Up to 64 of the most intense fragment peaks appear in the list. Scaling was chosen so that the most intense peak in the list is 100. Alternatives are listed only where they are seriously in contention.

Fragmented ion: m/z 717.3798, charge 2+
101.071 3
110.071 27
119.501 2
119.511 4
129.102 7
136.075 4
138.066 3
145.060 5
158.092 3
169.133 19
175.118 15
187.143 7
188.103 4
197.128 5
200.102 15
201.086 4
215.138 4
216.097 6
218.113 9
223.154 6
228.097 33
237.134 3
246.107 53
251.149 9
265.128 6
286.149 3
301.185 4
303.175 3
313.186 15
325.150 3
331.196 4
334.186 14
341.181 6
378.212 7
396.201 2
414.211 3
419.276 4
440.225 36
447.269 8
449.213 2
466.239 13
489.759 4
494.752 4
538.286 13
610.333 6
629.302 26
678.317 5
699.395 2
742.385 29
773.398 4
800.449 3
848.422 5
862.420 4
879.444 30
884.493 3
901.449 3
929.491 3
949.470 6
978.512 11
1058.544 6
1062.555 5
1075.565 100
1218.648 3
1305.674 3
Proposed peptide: SGTIPVHLYYQR
Reliability: 99%
Not ruled out: none close
Matched intensity: 80%
Bonds covered: 10 of 11
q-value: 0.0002
Fragment assignments: 1075.565: y8, 246.107: b3, 440.225: y6^2, 228.097: b3-H2O, 879.444: y6, 742.385: y5, 110.071: immonium H, 629.302: y4, 169.133: PV-CO internal, 175.118: y1, 334.186: PVH internal, 538.286: y8^2, 466.239: y3, 978.512: y7, 251.149: HL internal, 218.113: a3, 447.269: IPVH internal, 187.143: TI-CO internal, 341.181: b4-H2O, 610.333: PVHLY internal, 1058.544: y8-NH3, 223.154: HL-CO internal, 197.128: PV internal, 145.060: b2, 215.138: TI internal, 862.420: y6-NH3, 489.759: y7^2, 136.075: immonium Y, 773.398: PVHLYY internal, 286.149: y2-NH3, 237.134: VH internal, 303.175: y2, 101.071: immonium Q, 158.092: y1-NH3, 414.211: HLY internal, 449.213: y3-NH3

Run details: Protease for the digest: trypsin. Fragmentation method: HCD.